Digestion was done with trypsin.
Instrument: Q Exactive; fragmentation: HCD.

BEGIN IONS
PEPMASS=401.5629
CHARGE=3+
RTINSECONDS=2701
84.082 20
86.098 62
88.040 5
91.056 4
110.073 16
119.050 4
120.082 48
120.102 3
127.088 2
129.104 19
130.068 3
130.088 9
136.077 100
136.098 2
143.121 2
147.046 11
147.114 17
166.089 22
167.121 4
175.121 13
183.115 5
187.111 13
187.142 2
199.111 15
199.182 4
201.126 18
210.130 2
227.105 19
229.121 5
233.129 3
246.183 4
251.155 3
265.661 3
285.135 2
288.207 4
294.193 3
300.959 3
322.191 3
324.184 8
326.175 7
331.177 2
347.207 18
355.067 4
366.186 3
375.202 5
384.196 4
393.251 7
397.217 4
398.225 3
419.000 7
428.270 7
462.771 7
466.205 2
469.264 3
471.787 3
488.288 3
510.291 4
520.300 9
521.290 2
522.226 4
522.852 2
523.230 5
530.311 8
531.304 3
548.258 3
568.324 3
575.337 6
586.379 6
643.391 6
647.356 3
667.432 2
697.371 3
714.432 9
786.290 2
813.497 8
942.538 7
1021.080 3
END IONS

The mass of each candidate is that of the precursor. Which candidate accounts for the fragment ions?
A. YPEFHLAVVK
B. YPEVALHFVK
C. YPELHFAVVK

Answer: B

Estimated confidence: 99%
Annotation:
84.082,imm. K-NH3
86.098,imm. L/I
110.073,imm. H
120.082,imm. F
129.104,y1-H2O
130.088,y1-NH3
136.077,imm. Y
147.114,y1
199.111,int. PE-CO
201.126,int. EV-CO
227.105,int. PE
229.121,int. EV
233.129,a2
246.183,y2
265.661,y4++
285.135,int. HF
322.191,int. ALH
326.175,int. PEV
347.207,y9+++
393.251,y3
462.771,y8-H2O++
510.291,int. PEVAL
520.300,y9++
530.311,y4
643.391,y5
647.356,int. PEVALH
714.432,y6
813.497,y7
942.538,y8